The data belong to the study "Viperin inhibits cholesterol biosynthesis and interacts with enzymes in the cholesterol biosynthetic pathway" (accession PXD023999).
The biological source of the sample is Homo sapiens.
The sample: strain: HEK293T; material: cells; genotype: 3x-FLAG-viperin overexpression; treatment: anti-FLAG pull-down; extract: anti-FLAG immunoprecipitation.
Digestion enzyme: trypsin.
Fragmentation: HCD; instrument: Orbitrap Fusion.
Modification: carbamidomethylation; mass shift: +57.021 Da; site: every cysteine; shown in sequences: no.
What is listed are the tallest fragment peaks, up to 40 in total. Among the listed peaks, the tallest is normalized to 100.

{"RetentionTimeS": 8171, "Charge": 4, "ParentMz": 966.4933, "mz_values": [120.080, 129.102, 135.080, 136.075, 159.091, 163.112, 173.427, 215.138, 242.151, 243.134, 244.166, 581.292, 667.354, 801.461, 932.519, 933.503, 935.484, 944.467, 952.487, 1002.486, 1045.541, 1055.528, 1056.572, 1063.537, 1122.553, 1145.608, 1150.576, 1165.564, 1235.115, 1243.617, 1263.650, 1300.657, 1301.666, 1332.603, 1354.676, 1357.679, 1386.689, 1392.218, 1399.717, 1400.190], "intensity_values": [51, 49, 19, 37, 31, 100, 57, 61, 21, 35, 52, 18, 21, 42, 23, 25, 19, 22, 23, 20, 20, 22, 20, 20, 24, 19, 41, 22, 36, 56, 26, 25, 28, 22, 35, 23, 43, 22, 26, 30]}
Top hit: EIIQDVTLHDLDVAN[+0.9840]ARPQGGQDILSMMGQLMKPK
Assignment confidence: 30%
Competing matches: EIIQDVTLHDLDVANARPQ[+0.9840]GGQDILSMMGQLMKPK, 10%; EIIQDVTLHDLDVANARPQGGQ[+0.9840]DILSMMGQLMKPK, 5%; EIIQDVTLHDLDVANARPQGGQDILSMMGQLMKPK as its M+1 isotope, 5%
Measured neutral mass: 3861.944 Da
Annotated peaks, taking the likeliest candidate: 129.102 y1-H2O; 215.138 a2; 243.134 b2; 244.166 y2; 581.292 b5-H2O; 801.461 y7; 932.519 y8; 944.467 b17-NH3++; 1063.537 y9; 1122.553 b21++; 1150.576 y10; 1235.115 b23-H2O++; 1263.650 y11; 1300.657 b24++; 1392.218 b26-NH3++